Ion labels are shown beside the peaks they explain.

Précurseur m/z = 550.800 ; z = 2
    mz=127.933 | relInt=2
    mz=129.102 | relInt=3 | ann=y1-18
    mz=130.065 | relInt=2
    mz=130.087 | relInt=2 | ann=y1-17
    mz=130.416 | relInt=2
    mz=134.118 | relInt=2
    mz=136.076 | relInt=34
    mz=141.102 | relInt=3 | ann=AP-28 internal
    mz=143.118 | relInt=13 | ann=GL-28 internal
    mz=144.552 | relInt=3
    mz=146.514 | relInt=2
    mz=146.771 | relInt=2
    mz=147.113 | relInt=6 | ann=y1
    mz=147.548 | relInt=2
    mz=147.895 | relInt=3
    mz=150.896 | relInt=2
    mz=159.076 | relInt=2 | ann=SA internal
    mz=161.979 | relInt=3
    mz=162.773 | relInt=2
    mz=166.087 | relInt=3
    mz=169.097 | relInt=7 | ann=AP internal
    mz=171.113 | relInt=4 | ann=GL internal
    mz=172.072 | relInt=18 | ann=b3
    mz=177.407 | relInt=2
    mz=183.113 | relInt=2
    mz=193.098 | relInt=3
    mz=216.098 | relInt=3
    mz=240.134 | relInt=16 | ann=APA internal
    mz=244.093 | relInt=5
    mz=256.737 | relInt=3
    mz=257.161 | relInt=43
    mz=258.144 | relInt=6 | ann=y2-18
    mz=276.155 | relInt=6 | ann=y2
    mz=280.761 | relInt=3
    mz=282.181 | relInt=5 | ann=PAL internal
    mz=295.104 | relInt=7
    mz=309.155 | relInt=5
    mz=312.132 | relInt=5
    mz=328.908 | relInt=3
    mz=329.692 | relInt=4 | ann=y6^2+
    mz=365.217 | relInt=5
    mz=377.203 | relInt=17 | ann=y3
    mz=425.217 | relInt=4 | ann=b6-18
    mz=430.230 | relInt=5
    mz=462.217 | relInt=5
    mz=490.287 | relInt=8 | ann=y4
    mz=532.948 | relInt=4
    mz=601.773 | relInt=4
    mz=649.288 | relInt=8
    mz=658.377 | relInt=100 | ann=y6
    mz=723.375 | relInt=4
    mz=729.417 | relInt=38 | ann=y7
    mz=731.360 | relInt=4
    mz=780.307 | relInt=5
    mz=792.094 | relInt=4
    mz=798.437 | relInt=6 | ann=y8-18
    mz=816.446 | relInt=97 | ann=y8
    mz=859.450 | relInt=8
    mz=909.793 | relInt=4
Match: GGGLSAPALTEK 99%
Mods: none
Explained intensity: 63%
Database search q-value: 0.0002
Source protein: Pyruvate kinase (THSYN_04830, A0A2K8U431)
Protein positions: 163-174
Organism: Candidatus Thiodictyon

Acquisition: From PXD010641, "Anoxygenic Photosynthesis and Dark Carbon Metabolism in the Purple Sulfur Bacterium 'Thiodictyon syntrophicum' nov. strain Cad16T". The sample analysed here came from Candidatus Thiodictyon syntrophicum str. Cad16. Cell pellets lysed in sodium deoxycholate, sonicated, digested with iST kit; nanoLC C18 column, Q Exactive DDA, label-free quantification with MaxQuant. Experimental condition: strain: Cad16T; genome: GCA_002813775.1; material: cells from in situ dialysis bag culture; medium: autotrophic Pfennig's medium II; setting: Lake Cadagno chemocline, in situ. Cleavage enzyme: trypsin. Precursors were fragmented using HCD; instrument: Q Exactive.